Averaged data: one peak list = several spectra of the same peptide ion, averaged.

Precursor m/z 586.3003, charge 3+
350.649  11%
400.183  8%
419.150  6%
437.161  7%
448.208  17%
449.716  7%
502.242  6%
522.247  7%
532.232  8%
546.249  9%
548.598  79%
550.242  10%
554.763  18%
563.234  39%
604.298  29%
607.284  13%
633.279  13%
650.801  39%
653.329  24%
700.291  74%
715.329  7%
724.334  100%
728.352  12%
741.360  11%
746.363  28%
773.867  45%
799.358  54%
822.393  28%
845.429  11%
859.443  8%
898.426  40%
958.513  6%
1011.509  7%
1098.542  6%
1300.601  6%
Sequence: IPVFSDSIVVHDSEGR (0.99)
Backbone bonds with an ion: 12 of 15
Order not shown by the fragments: S13-R16
Peaks accounted for: y13^2+ = 724.334; y15^3+ = 548.598; y6 = 700.291; y7 = 799.358; y14^2+ = 773.867; y8 = 898.426; y12^2+ = 650.801; y5 = 563.234; b7 = 746.363; y15^2+ = 822.393; y4 = 448.208; int. PVFSDS = 633.279; y11^2+ = 607.284; b7-H2O = 728.352; y6^2+ = 350.649; int. PVFSD = 546.249; b8 = 859.443; y7^2+ = 400.183; y9 = 1011.509; int. FSDS = 437.161; y8^2+ = 449.716; y13-H2O^2+ = 715.329; y10 = 1098.542; y12 = 1300.601; b9 = 958.513

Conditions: The specimen is from Zea mays. Fragment ions were generated by CID.